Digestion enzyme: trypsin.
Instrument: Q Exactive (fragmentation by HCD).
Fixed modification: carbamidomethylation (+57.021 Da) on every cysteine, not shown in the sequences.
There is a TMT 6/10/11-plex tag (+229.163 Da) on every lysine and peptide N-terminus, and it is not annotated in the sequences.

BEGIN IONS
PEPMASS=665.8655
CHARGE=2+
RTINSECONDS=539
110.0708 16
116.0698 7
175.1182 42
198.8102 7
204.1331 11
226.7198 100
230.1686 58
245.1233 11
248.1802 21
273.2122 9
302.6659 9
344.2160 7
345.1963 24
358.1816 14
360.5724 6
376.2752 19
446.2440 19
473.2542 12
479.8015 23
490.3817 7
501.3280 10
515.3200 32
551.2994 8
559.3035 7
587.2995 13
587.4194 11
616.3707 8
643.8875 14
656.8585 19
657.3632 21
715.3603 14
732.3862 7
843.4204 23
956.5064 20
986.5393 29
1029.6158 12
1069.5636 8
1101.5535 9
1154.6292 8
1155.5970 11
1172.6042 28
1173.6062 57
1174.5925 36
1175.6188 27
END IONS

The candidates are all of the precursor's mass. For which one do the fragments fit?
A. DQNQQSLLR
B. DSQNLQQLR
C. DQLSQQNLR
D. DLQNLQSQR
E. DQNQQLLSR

Choose E, DQNQQLLSR. Matches (b and y ions) = 8 for A, 3 for B, 4 for C, 3 for D and 10 for E.

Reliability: very strong
Ion assignments:
  175.1182 y1
  230.1686 whole tag
  245.1233 y2-17
  345.1963 b1
  473.2542 b2
  559.3035 a3
  587.2995 b3
  616.3707 y5
  656.8585 precursor-18^2+
  657.3632 precursor-17^2+
  715.3603 b4
  843.4204 b5
  956.5064 b6
  986.5393 y8
  1069.5636 b7